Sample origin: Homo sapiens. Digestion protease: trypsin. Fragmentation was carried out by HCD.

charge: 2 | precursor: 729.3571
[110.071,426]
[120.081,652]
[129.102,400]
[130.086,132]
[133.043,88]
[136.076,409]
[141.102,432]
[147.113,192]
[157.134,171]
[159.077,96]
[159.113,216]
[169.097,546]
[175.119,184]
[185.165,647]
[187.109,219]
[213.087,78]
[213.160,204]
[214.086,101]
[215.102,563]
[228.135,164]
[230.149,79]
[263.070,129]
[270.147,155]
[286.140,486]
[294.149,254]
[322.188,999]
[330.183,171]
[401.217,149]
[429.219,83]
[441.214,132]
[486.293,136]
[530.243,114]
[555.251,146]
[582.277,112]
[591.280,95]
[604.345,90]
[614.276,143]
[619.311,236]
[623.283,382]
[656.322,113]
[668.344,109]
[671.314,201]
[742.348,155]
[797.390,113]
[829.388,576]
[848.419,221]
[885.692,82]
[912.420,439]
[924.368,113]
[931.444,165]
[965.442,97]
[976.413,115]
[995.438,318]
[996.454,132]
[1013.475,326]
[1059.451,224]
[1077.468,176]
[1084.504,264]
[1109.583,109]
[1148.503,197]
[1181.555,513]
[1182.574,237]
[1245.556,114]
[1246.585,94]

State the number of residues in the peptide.
The peptide has 13 residues.

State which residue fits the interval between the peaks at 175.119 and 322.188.
Here the gap is 147.069, a match for phenylalanine (F) with its residue mass of 147.068.

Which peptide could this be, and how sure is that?
VIPATM[+15.9949]SASFDFR
Reliability: almost certain

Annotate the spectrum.
immonium F	120.081
y1+	175.119
a2+	185.165
b2+	213.160
int(PAT)	270.147
y2+	322.188
y11-CH4SO++	591.280
y11-H2O++	614.276
y11++	623.283
y5+	671.314
y6+	742.348
y7+	829.388
y8-CH4SO+	912.420
y8+	976.413
y9-CH4SO+	1013.475
y9-H2O+	1059.451
y9+	1077.468
y10-CH4SO+	1084.504
y10+	1148.503
y11-CH4SO+	1181.555
y11+	1245.556

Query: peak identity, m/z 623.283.
The annotation at m/z 623.283 is y11++, which stands for the last 11 residues (PATMSASFDFR), charge 2+.

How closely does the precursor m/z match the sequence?
Referenced to the computed m/z of 729.3583, the error is -1.6 ppm.